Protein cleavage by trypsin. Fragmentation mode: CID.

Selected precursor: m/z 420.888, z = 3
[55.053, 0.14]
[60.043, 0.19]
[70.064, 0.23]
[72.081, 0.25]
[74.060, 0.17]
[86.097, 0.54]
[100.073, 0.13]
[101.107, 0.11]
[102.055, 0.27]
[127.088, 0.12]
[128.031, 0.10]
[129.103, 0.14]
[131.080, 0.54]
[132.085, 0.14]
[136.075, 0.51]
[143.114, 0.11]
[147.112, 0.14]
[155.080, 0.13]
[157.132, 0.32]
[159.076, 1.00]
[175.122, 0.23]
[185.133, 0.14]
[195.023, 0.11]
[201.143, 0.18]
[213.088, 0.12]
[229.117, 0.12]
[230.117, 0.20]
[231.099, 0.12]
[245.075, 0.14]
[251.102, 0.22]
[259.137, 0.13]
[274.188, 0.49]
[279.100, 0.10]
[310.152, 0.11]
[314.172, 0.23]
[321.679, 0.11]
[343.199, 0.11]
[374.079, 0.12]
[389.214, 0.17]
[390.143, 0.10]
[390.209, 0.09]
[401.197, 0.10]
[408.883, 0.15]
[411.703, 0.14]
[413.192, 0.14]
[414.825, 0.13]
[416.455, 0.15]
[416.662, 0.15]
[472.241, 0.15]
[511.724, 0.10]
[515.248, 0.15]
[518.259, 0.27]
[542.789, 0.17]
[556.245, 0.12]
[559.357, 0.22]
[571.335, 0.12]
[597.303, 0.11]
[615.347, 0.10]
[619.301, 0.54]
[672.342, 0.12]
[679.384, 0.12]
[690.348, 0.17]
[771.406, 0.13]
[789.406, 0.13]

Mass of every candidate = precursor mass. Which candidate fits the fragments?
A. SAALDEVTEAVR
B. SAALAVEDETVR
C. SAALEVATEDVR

The answer is C, SAALEVATEDVR.

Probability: 99%
Ion assignments:
| m/z | ion |
|---|---|
| 72.081 | immonium V |
| 74.060 | immonium T |
| 86.097 | immonium L/I |
| 102.055 | immonium E |
| 131.080 | a2+ |
| 132.085 | a2+ isotope |
| 159.076 | b2+ |
| 175.122 | y1+ |
| 213.088 | int(TE-H2O) |
| 229.117 | int(EV) |
| 230.117 | b3+ |
| 231.099 | int(TE) |
| 245.075 | int(ED) |
| 274.188 | y2+ |
| 310.152 | y5++ |
| 314.172 | int(ALE) |
| 343.199 | b4+ |
| 389.214 | y3+ |
| 472.241 | b5+ |
| 518.259 | y4+ |
| 542.789 | y10-H2O++ |
| 619.301 | y5+ |
| 672.342 | y6-H2O+ |
| 690.348 | y6+ |
| 771.406 | y7-H2O+ |
| 789.406 | y7+ |